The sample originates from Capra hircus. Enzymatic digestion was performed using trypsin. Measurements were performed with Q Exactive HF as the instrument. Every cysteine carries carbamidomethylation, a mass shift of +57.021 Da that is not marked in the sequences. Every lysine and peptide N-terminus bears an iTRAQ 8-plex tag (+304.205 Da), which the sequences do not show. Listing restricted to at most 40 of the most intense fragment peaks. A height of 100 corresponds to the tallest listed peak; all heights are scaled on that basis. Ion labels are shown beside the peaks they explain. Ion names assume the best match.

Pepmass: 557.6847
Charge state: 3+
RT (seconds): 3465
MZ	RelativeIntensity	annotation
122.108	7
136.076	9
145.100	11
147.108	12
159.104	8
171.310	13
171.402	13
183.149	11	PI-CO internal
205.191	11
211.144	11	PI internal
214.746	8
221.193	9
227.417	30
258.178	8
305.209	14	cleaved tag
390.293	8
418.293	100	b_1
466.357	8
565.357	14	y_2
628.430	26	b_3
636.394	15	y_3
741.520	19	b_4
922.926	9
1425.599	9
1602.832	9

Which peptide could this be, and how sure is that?
IPILFFANK [confident]

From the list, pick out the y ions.
y2 and y3.

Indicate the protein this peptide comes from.
ADP-ribosylation factor-like protein 6 (A0A8C2NCM0), residues 152 to 160; number of other genes with the same peptide: 5.

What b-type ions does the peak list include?
b1, b3 and b4.